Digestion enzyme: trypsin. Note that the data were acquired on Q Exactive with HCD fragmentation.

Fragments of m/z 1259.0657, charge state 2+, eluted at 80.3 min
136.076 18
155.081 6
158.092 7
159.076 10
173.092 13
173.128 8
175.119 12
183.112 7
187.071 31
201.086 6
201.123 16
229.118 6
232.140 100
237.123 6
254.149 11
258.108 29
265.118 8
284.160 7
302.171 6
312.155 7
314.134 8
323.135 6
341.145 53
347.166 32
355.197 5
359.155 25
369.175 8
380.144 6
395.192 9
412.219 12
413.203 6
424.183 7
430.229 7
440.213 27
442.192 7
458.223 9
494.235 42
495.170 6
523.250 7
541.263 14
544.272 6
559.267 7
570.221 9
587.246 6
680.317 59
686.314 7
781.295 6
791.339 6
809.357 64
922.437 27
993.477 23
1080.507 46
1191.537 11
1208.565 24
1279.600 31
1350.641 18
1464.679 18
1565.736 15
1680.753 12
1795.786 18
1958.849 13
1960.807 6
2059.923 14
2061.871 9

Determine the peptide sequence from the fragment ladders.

The precursor is at m/z 1259.0657, its charge is 2+, and its neutral mass is 2516.117 Da.

y series from the C-terminal end, starting value H2O + H+ (19.018):
y1 175.119: +156.101 = R
y2 232.140: +57.021 = G
y3 347.166: +115.026 = D
y4 494.235: +147.069 = F
y5 680.317: +186.082 = W
y6 809.357: +129.040 = E
y7 922.437: +113.080 = L/I
y8 993.477: +71.040 = A
y9 1080.507: +87.030 = S
y10 1208.565: +128.058 = Q
y11 1279.600: +71.035 = A
y12 1350.641: +71.041 = A
y13 1464.679: +114.038 = N
y14 1565.736: +101.057 = T
y15 1680.753: +115.017 = D
y16 1795.786: +115.033 = D
y17 1958.849: +163.063 = Y
Delta (MH+ - last y): 558.28 = unidentified residues

b series, N-terminal end first, starting from the mass of a proton (1.007):
b(n) 187.071: +186.064 = a gap that could be W, or A + D, or E + G
b(n) 258.108: +71.037 = A
b(n) 359.155: +101.047 = T
b(n) 458.223: +99.068 = V
b(n) 559.267: +101.044 = T

Partial sequence: [186.064]ATVTYDDTNAAQSALEWFDGR. L stands for leucine or isoleucine, which have the same mass.

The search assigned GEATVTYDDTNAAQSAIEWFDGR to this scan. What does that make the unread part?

186.064: GE, 186.064 by calculation
Whole peptide: calculated 2516.109 Da, measured 2516.117.

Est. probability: 0.99
Identified fragments: y1 at 175.119, y2 at 232.140, y3 at 347.166, y4 at 494.235, y5 at 680.317, y6 at 809.357, y7 at 922.437, y8 at 993.477, y9 at 1080.507, y10 at 1208.565, y11 at 1279.600, y12 at 1350.641, y13 at 1464.679, y14 at 1565.736, y15 at 1680.753, y16 at 1795.786, y17 at 1958.849, b2 at 187.071, b3 at 258.108, b4 at 359.155, b5 at 458.223, b6 at 559.267, y1-NH3 at 158.092, y6-H2O at 791.339, y10-NH3 at 1191.537, b4-H2O at 341.145, b5-H2O at 440.213, b6-H2O at 541.263, a2 at 159.076, a5 at 430.229, int AT-H2O at 155.081, int AT at 173.092, int TV-CO at 173.128, int TV-H2O at 183.112, int EA at 201.086, int TV at 201.123, int TY-CO at 237.123, int TY at 265.118, int TVT-H2O at 284.160, int TVT at 302.171, int TYD at 380.144, int TYDD at 495.170, immonium Y at 136.076